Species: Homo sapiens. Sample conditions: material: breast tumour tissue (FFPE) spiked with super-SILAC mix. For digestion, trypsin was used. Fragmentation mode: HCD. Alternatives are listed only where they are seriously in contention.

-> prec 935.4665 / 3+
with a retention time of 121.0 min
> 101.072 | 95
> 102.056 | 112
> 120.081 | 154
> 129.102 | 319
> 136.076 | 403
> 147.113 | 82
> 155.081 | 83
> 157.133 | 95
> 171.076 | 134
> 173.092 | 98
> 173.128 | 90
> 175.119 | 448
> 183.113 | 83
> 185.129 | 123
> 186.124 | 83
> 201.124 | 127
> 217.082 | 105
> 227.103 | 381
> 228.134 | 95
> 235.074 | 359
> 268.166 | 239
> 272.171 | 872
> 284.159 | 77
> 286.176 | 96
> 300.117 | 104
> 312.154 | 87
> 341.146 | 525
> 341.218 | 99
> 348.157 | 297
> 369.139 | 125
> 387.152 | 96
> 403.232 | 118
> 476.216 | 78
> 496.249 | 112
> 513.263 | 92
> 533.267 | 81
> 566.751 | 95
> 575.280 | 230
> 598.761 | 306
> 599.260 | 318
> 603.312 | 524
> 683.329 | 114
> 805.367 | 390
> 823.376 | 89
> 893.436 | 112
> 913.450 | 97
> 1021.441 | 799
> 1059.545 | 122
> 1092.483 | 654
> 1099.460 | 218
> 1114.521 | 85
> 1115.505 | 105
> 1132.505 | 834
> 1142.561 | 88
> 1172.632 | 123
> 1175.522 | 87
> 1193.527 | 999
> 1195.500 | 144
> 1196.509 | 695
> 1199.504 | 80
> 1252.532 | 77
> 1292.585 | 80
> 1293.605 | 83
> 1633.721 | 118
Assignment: M[Oxidation]SLQVIKENLPENVTASESDAEVER
Probability: 99%
PTMs: oxidation on M1 | Formula: C116H194N32O46S | Calculated mass: 2803.3546 Da | Error: +8.2 ppm | Intensity explained: 45% | Protein match: NACHT, LRR and PYD domains-containing protein 2 (NLRP2, Q9NX02) | Measured neutral mass: 2803.378 Da
Fragment assignments: 175.119 y1; 403.232 y3; 603.312 y5; 805.367 y7; 1021.441 y9; 1092.483 y10; 1193.527 y11; 1292.585 y12; 235.074 b2; 348.157 b3; 476.216 b4; 575.280 b5; 1059.545 b9; 1172.632 b10; 1175.522 y11-18; 171.076 b2-64; 284.159 b3-64; 341.146 internal-PEN; 341.218 internal-LQV; 101.072 imm. Q; 102.056 imm. E